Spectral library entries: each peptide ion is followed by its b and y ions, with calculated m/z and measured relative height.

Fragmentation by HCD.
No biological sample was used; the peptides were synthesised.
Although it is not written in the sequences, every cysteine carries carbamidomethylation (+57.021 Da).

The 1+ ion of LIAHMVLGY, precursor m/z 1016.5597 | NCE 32
182.081 = 1.88 y1,
227.175 = 3.87 b2,
239.103 = 1.46 y2,
298.213 = 5.79 b3,
352.187 = 2.66 y3,
435.271 = 70.56 b4,
566.312 = 100.00 b5,
665.380 = 86.96 b6,
719.354 = 12.62 y6,
778.464 = 22.46 b7,
790.392 = 5.11 y7,
835.486 = 7.76 b8

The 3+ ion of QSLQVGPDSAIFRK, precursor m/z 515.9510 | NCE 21
147.113 = 0.46 y1,
216.098 = 5.38 b2,
282.187 = 0.46 y4²⁺,
317.705 = 0.47 y5²⁺,
329.182 = 6.20 b3,
361.221 = 5.66 y6²⁺,
450.282 = 2.93 y3,
457.241 = 2.51 b4,
467.261 = 8.63 y8²⁺,
495.772 = 100.00 y9²⁺,
545.306 = 55.81 y10²⁺,
556.309 = 1.39 b5,
563.366 = 3.92 y4,
609.336 = 17.27 y11²⁺,
613.330 = 0.76 b6,
634.404 = 1.86 y5,
665.878 = 18.42 y12²⁺,
700.370 = 1.50 b13²⁺,
709.394 = 9.40 y13²⁺,
710.383 = 1.30 b7,
721.436 = 1.73 y6,
836.462 = 0.61 y7,
933.515 = 1.18 y8,
990.537 = 1.33 y9

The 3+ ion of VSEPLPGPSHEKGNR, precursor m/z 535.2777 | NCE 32
175.119 = 2.04 y1,
187.108 = 3.70 b2,
289.162 = 0.53 y2,
316.150 = 0.50 b3,
346.183 = 1.28 y3,
370.694 = 0.86 y6²⁺,
413.203 = 0.29 b4,
414.210 = 0.77 y7²⁺,
462.736 = 6.43 y8²⁺,
474.278 = 2.13 y4,
491.247 = 9.84 y9²⁺,
526.287 = 1.16 b5,
539.773 = 100.00 y10²⁺,
596.315 = 6.21 y11²⁺,
603.321 = 1.77 y5,
644.841 = 18.51 y12²⁺,
709.363 = 1.56 y13²⁺,
715.357 = 0.25 b14²⁺,
740.380 = 1.35 y6,
752.879 = 5.14 y14²⁺,
827.412 = 0.98 y7,
924.465 = 1.64 y8,
981.486 = 1.78 y9,
1078.539 = 7.96 y10,
1191.623 = 0.36 y11

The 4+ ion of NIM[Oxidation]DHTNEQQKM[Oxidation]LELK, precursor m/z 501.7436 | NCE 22
147.113 = 2.36 y1,
228.134 = 9.86 b2,
260.197 = 8.25 y2,
314.131 = 0.95 b5²⁺,
375.170 = 0.92 b3,
459.906 = 1.12 y11³⁺,
505.593 = 1.85 y12³⁺,
517.289 = 1.03 y8²⁺,
543.935 = 6.37 y13³⁺,
581.810 = 0.56 y9²⁺,
582.259 = 2.70 b14³⁺,
592.947 = 100.00 y14³⁺,
619.954 = 0.92 b15³⁺,
627.255 = 0.61 b5,
630.641 = 22.33 y15³⁺,
638.832 = 1.75 y10²⁺,
689.356 = 1.48 y11²⁺,
751.822 = 0.84 b12²⁺,
808.364 = 0.79 b13²⁺,
872.885 = 0.88 b14²⁺

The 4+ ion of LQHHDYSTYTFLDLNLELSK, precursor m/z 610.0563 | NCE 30
147.113 = 23.18 y1,
234.145 = 32.89 y2,
242.150 = 47.02 b2,
347.229 = 29.32 y3,
379.209 = 7.82 b3,
476.271 = 34.33 y4,
491.723 = 25.07 b8²⁺,
573.254 = 43.48 b9²⁺,
589.356 = 38.94 y5,
623.778 = 100.00 b10²⁺,
697.312 = 42.33 b11²⁺,
703.398 = 95.31 y6,
728.390 = 25.95 y12²⁺,
794.358 = 8.96 b6,
811.368 = 49.07 b13²⁺,
816.483 = 42.85 y7,
931.509 = 95.75 y8,
982.438 = 14.01 b8,
1044.594 = 12.36 y9

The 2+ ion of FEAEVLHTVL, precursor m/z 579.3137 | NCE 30
132.102 = 10.74 y1,
231.170 = 3.33 y2,
277.118 = 100.00 b2,
332.218 = 1.41 y3,
348.155 = 18.10 b3,
413.708 = 5.23 b7²⁺,
464.232 = 13.94 b8²⁺,
469.277 = 24.82 y4,
477.198 = 8.09 b4,
513.766 = 1.46 b9²⁺,
576.266 = 2.68 b5,
582.361 = 14.05 y5,
681.429 = 11.96 y6,
689.350 = 1.20 b6,
810.472 = 14.42 y7,
826.409 = 4.05 b7,
881.509 = 70.61 y8,
927.457 = 9.39 b8,
1010.552 = 14.69 y9,
1026.526 = 4.07 b9

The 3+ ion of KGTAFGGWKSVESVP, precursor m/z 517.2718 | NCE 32
116.071 = 100.00 y1,
186.124 = 1.48 b2,
215.139 = 2.09 y2,
287.171 = 1.11 b3,
358.208 = 3.73 b4,
505.277 = 4.02 b5,
510.767 = 4.50 b10²⁺,
560.301 = 3.59 b11²⁺,
562.298 = 1.97 b6,
619.320 = 3.33 b7,
624.822 = 3.74 b12²⁺,
668.338 = 7.11 b13²⁺,
717.872 = 2.85 b14²⁺,
805.399 = 9.38 b8,
933.494 = 3.46 b9,
1020.526 = 1.21 b10,
1119.595 = 1.13 b11

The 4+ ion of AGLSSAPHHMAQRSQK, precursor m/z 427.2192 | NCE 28
129.066 = 15.08 b2,
147.113 = 6.70 y1,
242.150 = 5.48 b3,
329.171 = 4.43 y8³⁺,
374.858 = 5.42 y9³⁺,
407.209 = 32.30 y10³⁺,
430.888 = 15.09 y11³⁺,
459.898 = 20.46 y12³⁺,
488.909 = 100.00 y13³⁺,
493.253 = 20.95 y8²⁺,
526.604 = 14.05 y14³⁺,
545.611 = 8.18 y15³⁺,
561.783 = 14.75 y9²⁺,
610.309 = 92.72 y10²⁺,
645.828 = 30.44 y11²⁺,
689.344 = 43.97 y12²⁺,
717.400 = 3.91 y6,
732.860 = 96.44 y13²⁺,
848.441 = 4.91 y7,
985.500 = 5.47 y8

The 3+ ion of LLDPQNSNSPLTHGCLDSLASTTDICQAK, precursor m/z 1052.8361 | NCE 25
147.113 = 8.36 y1,
218.150 = 7.78 y2,
227.175 = 21.39 b2,
342.202 = 43.51 b3,
346.208 = 8.95 y3,
506.239 = 20.04 y4,
567.314 = 10.76 b5,
619.323 = 23.33 y5,
681.357 = 13.62 b6,
734.350 = 20.98 y6,
768.389 = 9.47 b7,
835.398 = 37.33 y7,
931.939 = 11.71 b17²⁺,
936.445 = 19.26 y8,
938.930 = 18.99 y17²⁺,
969.464 = 18.98 b9,
975.455 = 11.52 b18²⁺,
989.454 = 6.53 y18²⁺,
1023.478 = 100.00 y9,
1031.997 = 22.85 b19²⁺,
1067.515 = 21.58 b20²⁺,
1094.515 = 99.90 y10,
1094.522 = 99.90 y20²⁺,
1138.038 = 19.13 y21²⁺,
1195.060 = 14.01 y22²⁺,
1207.599 = 16.97 y11,
1238.576 = 15.56 y23²⁺,
1294.631 = 26.05 y12,
1295.597 = 26.44 y24²⁺,
1359.626 = 10.44 y25²⁺,
1408.153 = 23.36 y26²⁺,
1409.658 = 48.49 y13,
1465.666 = 9.08 y27²⁺,
1522.742 = 8.25 y14

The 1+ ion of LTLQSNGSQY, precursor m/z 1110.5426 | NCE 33
215.139 = 100.00 b2,
310.140 = 71.63 y2,
328.223 = 8.22 b3,
397.172 = 11.27 y3,
454.193 = 17.46 y4,
456.282 = 55.03 b4,
543.314 = 36.47 b5,
568.236 = 22.61 y5,
655.268 = 45.80 y6,
657.357 = 17.60 b6,
714.378 = 20.86 b7,
801.410 = 21.53 b8,
929.469 = 11.70 b9

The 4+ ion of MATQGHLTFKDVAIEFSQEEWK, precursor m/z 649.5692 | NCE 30
147.113 = 32.69 y1,
203.085 = 35.21 b2,
333.192 = 57.28 y2,
462.235 = 15.42 y3,
477.222 = 8.22 y7²⁺,
591.277 = 43.63 y4,
615.800 = 16.41 b11²⁺,
665.335 = 8.76 b12²⁺,
700.853 = 32.69 b13²⁺,
719.336 = 33.91 y5,
757.395 = 19.97 b14²⁺,
798.397 = 8.03 y20³⁺,
806.368 = 100.00 y6,
821.917 = 28.56 b15²⁺,
822.076 = 6.52 y21³⁺,
840.403 = 15.62 b8,
953.436 = 89.94 y7,
985.499 = 5.67 y16²⁺,
1082.479 = 67.33 y8,
1195.563 = 18.37 y9,
1266.600 = 7.83 y10

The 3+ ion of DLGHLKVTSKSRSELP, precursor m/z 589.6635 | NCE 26
116.071 = 50.49 y1,
229.118 = 6.18 b2,
229.155 = 4.75 y2,
286.140 = 17.77 b3,
408.732 = 1.97 y7²⁺,
423.199 = 6.80 b4,
452.248 = 3.05 y8²⁺,
502.772 = 4.65 y9²⁺,
536.283 = 5.41 b5,
540.314 = 8.95 b10²⁺,
616.354 = 4.92 y11²⁺,
664.378 = 2.33 b6,
672.896 = 10.71 y12²⁺,
688.362 = 7.14 y6,
741.425 = 5.26 y13²⁺,
769.936 = 36.91 y14²⁺,
816.457 = 2.82 y7,
826.460 = 100.00 b15²⁺,
826.478 = 100.00 y15²⁺,
903.489 = 4.35 y8

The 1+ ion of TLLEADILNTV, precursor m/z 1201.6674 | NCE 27
215.139 = 13.29 b2,
328.223 = 14.29 b3,
457.266 = 14.76 b4,
528.303 = 12.15 b5,
643.330 = 100.00 b6,
756.414 = 74.32 b7,
869.498 = 26.64 b8,
983.541 = 5.41 b9,
1084.589 = 16.08 b10

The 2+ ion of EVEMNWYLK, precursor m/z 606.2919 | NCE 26
147.113 = 28.98 y1,
229.118 = 20.35 b2,
260.197 = 25.27 y2,
358.161 = 7.53 b3,
423.260 = 32.23 y3,
427.715 = 5.70 y6²⁺,
492.236 = 3.88 y7²⁺,
541.771 = 0.99 y8²⁺,
609.340 = 28.25 y4,
723.382 = 62.40 y5,
854.423 = 53.96 y6,
983.466 = 100.00 y7,
1082.534 = 1.42 y8